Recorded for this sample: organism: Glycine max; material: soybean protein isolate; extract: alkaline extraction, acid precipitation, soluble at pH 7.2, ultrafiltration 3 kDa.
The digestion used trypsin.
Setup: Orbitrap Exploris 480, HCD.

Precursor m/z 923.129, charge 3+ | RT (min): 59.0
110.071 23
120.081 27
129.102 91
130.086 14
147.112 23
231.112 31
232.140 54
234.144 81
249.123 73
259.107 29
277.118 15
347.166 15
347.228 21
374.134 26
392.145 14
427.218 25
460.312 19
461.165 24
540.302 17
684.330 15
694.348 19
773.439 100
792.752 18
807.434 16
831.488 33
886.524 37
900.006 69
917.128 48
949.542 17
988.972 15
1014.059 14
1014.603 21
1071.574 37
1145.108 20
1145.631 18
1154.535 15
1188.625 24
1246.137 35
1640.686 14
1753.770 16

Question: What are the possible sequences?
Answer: EFDSFDEVHGLYSGGIKLPTDIISK (confidence 99%)

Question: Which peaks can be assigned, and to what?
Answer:
110.07 → imm(H)
120.08 → imm(F)
129.10 → y1-H2O
130.09 → y1-NH3
147.11 → y1
234.14 → y2
249.12 → a2
259.11 → b2-H2O
277.12 → b2
347.23 → y3
374.13 → b3-H2O
392.15 → b3
427.22 → internal-LPTD
460.31 → y4
461.17 → b4-H2O
540.30 → internal-PTDII
773.44 → y7
792.75 → y22(3+)
886.52 → y8
900.01 → y17(2+)
917.13 → prec-H2O(3+)
949.54 → y18(2+)
988.97 → b18-H2O(2+)
1014.06 → y19(2+)
1071.57 → y20(2+)
1145.11 → y21(2+)
1154.54 → b21(2+)
1188.63 → y22(2+)
1246.14 → y23(2+)
1640.69 → b15
1753.77 → b16